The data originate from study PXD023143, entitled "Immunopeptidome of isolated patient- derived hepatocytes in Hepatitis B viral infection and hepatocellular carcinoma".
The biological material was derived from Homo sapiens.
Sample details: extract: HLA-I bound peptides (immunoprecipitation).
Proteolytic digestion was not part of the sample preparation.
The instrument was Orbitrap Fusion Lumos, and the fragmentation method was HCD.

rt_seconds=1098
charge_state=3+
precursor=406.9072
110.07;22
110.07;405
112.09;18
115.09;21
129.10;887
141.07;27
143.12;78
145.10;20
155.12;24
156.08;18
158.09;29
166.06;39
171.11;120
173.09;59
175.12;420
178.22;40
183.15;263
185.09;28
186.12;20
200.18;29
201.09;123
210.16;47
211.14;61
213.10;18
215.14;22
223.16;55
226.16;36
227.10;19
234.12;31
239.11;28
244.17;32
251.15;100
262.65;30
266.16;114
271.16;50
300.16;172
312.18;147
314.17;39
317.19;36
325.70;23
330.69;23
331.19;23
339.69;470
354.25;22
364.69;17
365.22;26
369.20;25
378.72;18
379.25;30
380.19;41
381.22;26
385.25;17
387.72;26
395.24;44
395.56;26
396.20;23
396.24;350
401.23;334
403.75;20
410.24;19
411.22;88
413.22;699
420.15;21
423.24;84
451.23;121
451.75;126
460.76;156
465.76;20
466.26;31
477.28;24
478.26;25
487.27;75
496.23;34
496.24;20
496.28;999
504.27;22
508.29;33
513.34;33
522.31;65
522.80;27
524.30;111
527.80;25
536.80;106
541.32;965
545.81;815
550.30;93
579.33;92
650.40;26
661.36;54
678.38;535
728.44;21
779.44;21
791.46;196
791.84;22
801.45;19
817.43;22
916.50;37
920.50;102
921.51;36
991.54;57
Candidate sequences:
1. KVAELHKTHR - 99%
Mods: none
Elemental formula: C53H91N19O14
Species: Homo sapiens
Ions assigned: {"y1+": 175.12, "y2+": 312.18, "y3+": 413.22, "y4+": 541.32, "y4++": 271.16, "y5++": 339.69, "y6+": 791.46, "y6++": 396.24, "y7+": 920.50, "y7++": 460.76, "y8+": 991.54, "y8++": 496.28, "y9++": 545.81, "b7++": 403.75, "b9++": 522.80, "y1-NH3+": 158.09, "y3-NH3+": 396.20, "y4-NH3++": 262.65, "y5-H2O++": 330.69, "y6-NH3++": 387.72, "y7-H2O++": 451.75, "y8-H2O++": 487.27, "y9-H2O++": 536.80, "b2-H2O+": 210.16, "b2-NH3+": 211.14, "b4-H2O+": 410.24, "b4-NH3+": 411.22, "b5-NH3+": 524.30, "b6-NH3++": 331.19, "b7-NH3++": 395.24, "a2+": 200.18, "precursor-NH3+++": 401.23, "internal VA-CO": 143.12, "internal VA": 171.11, "internal AE-CO": 173.09, "internal AE": 201.09, "internal LH-CO": 223.16, "internal TH": 239.11, "internal LH": 251.15, "internal HK": 266.16, "internal VAE": 300.16, "internal AEL": 314.17, "internal LHK": 379.25, "internal ELH": 380.19, "internal AELH": 451.23, "internal HKTH": 504.27, "imm. H": 110.07, "imm. R-NH3": 112.09}